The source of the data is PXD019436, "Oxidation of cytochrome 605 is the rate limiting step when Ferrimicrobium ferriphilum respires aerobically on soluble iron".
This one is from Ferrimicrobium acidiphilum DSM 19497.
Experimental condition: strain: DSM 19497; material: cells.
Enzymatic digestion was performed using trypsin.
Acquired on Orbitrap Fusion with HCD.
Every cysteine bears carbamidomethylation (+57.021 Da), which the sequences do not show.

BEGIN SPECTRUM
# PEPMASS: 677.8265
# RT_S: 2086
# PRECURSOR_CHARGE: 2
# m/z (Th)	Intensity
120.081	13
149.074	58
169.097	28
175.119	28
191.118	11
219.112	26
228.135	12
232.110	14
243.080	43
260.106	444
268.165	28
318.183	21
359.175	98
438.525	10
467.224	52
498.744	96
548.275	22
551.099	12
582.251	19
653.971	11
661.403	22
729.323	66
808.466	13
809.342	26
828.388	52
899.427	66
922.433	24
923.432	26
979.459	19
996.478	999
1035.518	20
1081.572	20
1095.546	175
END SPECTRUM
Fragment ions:
  120.081 imm. F
  169.097 internal PA
  175.119 y1
  228.135 internal QV
  232.110 a2
  243.080 b2-NH3
  260.106 b2
  268.165 internal VPA
  359.175 b3
  467.224 y3
  498.744 y8++
  548.275 y9++
  582.251 y4
  729.323 y5
  828.388 y6
  899.427 y7
  979.459 y8-NH3
  996.478 y8
  1095.546 y9
Candidate: MQVPAVFDYER
Match confidence: 99%
Chemical formula: C61H91N15O18S
Share of listed intensity explained: 88%
Bond coverage: 8 of 10
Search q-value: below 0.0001
Protein's organism: Ferrimicrobium acidiphilum
Measured neutral mass: 1353.638 Da
Residues whose order the peaks leave open: M1-Q2, Y9-E10
Probable second peptide in the scan: AFVLIESEMASR (2+, m/z 676.85): b2 219.112, b3 318.183, y7 809.342, y8 922.433, y9 1035.518